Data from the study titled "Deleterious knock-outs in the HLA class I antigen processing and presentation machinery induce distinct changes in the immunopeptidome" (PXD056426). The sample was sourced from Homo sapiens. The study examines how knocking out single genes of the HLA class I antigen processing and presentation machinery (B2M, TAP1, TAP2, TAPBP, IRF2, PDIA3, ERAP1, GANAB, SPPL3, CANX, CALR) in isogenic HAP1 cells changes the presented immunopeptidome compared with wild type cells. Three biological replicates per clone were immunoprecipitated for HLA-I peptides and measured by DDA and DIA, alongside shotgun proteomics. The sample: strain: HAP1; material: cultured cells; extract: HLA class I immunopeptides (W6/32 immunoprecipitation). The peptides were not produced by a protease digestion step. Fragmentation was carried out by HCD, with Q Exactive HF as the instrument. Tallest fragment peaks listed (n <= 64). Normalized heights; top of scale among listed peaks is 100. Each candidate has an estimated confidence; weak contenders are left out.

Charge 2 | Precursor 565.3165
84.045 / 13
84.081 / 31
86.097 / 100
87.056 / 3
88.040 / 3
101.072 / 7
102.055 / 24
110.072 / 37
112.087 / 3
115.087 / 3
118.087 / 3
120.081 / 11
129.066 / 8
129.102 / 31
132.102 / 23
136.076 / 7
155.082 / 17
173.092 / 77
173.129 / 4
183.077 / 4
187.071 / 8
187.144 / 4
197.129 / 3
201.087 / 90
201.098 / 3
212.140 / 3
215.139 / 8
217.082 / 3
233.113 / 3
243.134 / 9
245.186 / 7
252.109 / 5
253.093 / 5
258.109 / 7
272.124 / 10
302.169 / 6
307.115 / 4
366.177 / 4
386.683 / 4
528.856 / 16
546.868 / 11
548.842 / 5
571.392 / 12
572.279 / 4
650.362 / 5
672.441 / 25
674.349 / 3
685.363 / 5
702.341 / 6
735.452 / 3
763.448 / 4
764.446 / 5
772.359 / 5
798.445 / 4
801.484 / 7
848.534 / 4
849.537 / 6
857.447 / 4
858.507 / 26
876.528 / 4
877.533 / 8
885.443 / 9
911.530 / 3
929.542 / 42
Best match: AEAGETGRIIL, probability 99%
Formula: C48H84N14O17 | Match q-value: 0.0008 | Residues whose order the peaks leave open: A1-E2, G7-R8
Fragment assignments: 84.045 imm E-H2O | 86.097 imm L/I | 101.072 internal AG-CO | 102.055 imm E | 112.087 imm R-NH3 | 129.066 internal AG | 132.102 y1 | 173.092 a2 | 183.077 b2-H2O | 187.071 internal GE | 201.087 b2 | 245.186 y2 | 258.109 internal EAG | 272.124 b3 | 386.683 b8^2+ | 571.392 y5 | 672.441 y6 | 772.359 b8 | 801.484 y7 | 857.447 a9 | 858.507 y8 | 885.443 b9 | 911.530 y9-H2O | 929.542 y9